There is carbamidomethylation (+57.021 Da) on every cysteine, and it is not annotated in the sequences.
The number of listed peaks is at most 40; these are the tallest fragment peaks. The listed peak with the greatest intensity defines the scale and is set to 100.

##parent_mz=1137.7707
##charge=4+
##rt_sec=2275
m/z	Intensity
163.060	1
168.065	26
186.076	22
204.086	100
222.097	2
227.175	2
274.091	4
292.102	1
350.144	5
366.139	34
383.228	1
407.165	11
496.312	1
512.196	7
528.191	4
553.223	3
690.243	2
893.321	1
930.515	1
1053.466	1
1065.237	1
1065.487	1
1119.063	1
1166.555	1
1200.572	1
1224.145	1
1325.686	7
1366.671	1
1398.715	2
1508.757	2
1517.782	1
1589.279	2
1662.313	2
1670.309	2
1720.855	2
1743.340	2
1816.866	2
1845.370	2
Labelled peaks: none made
Peptide: unassigned
Precursor neutral mass: 4547.054 Da

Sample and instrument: Peptides were generated by digestion with trypsin. MS/MS fragmentation: HCD.